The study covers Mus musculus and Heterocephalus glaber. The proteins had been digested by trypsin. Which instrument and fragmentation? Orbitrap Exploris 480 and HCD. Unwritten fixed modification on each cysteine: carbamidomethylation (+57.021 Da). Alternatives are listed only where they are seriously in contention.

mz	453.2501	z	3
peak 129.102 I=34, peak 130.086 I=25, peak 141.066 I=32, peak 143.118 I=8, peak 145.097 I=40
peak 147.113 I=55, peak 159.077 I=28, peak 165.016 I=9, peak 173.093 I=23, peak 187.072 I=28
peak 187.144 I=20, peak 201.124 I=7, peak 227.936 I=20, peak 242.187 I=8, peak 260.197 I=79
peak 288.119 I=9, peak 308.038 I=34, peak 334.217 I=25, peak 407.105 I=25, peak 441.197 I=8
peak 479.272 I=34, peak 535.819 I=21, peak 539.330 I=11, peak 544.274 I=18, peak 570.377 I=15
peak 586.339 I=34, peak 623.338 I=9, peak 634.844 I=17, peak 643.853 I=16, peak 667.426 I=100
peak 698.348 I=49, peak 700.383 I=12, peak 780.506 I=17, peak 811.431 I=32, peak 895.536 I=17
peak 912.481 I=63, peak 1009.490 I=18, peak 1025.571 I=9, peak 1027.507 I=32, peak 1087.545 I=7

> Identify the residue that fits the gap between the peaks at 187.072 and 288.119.
The two peaks differ by 101.047; this matches threonine (T), residue mass 101.048.

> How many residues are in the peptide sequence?
12 residues.

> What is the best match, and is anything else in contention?
* ADTLTRPEVDLK - 99%

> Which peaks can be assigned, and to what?
* 147.113 = y1
* 260.197 = y2
* 700.383 = y6
* 479.272 = y8^2
* 535.819 = y9^2
* 586.339 = y10^2
* 643.853 = y11^2
* 187.072 = b2
* 288.119 = b3
* 129.102 = y1-H2O
* 130.086 = y1-NH3
* 242.187 = y2-H2O
* 634.844 = y11-H2O^2
* 159.077 = a2
* 441.197 = internal-PEVD

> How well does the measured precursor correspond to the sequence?
Error in ppm: +2.6 (calculated m/z 453.2489).